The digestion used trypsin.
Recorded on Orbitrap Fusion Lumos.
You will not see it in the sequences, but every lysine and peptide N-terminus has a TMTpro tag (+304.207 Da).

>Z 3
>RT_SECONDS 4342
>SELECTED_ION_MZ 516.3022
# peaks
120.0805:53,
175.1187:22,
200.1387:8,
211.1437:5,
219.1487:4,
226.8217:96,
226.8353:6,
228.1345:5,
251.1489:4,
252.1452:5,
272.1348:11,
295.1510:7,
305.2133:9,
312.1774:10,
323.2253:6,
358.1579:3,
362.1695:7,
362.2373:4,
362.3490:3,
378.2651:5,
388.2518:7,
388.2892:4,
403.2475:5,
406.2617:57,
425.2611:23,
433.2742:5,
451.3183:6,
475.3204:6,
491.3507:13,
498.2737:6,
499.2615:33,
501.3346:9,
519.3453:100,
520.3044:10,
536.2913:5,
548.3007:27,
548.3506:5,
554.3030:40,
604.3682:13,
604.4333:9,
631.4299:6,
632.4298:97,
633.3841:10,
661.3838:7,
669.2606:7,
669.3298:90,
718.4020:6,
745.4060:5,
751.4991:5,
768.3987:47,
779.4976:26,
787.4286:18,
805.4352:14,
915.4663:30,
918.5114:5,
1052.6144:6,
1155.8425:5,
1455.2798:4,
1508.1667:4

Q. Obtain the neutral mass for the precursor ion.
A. It comes to 1545.885 Da, via (m/z − 1.00728) × 3.

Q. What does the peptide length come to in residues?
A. 10 residues long.

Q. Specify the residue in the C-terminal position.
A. R, that is, arginine.

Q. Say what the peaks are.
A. 120.0805 [imm. F], 175.1187 [y1], 251.1489 [internal IH], 295.1510 [y2-NH3], 305.2133 [intact tag], 312.1774 [y2], 358.1579 [internal DEI], 362.1695 [internal FVD], 378.2651 [a1], 406.2617 [b1], 425.2611 [y3], 491.3507 [a2], 501.3346 [b2-H2O], 519.3453 [b2], 536.2913 [y4-H2O], 554.3030 [y4], 604.4333 [a3], 632.4298 [b3], 669.3298 [y5], 751.4991 [a4], 768.3987 [y6], 779.4976 [b4], 915.4663 [y7]

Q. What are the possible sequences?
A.
1. TILFVDEIHR (99%)

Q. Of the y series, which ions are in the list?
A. y1, y2, y3, y4, y5, y6 and y7.

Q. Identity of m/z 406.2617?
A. The peak at m/z 406.2617 is the ion b1, which here means the first residue (T), charge 1+.